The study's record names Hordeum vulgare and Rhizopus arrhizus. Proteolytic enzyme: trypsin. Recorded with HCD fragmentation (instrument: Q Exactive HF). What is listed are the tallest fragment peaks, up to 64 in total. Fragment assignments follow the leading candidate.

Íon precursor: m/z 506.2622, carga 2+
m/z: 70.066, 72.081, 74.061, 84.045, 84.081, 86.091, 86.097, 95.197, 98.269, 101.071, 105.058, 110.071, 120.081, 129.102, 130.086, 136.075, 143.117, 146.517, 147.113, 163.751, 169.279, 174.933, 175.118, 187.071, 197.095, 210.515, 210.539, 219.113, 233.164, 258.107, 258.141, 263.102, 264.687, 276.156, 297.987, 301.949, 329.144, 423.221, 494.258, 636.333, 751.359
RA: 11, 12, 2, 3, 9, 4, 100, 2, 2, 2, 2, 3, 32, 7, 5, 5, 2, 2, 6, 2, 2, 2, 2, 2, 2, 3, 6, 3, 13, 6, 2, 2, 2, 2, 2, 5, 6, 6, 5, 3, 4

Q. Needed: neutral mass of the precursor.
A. The neutral mass is 1010.510 Da, from (m/z − 1.00728) × 2.

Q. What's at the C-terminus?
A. Residue: lysine (K).

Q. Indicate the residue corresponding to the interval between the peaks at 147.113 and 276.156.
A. The gap comes to 129.043. The residue that fits is glutamate (E), residue mass 129.043.

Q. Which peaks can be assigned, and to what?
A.
  147.113 y1+ +K
  276.156 y2+ +E
  423.221 y3+ +F
  494.258 y4+ +A
  636.333 y6+ +AA
  751.359 y7+ +D
  129.102 y1-H2O+
  130.086 y1-NH3+
  258.141 y2-H2O+
  233.164 a2+
  187.071 int DA
  219.113 int AF
  258.107 int DAA
  263.102 int FD
  329.144 int DAAA
  84.045 imm E-H2O
  84.081 imm K-NH3
  86.097 imm L/I
  120.081 imm F

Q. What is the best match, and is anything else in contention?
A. IFDAAAFEK
Assignment confidence: 99%

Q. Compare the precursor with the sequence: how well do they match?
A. We calculate m/z 506.2609, so the error is +2.5 ppm.

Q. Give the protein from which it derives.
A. 60S ribosomal protein L22 (G6F51_002687, A0A9P7CEC9, Rhizopus oryzae), residues 28 to 36.

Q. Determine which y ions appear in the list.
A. y1, y2, y3, y4, y6 and y7.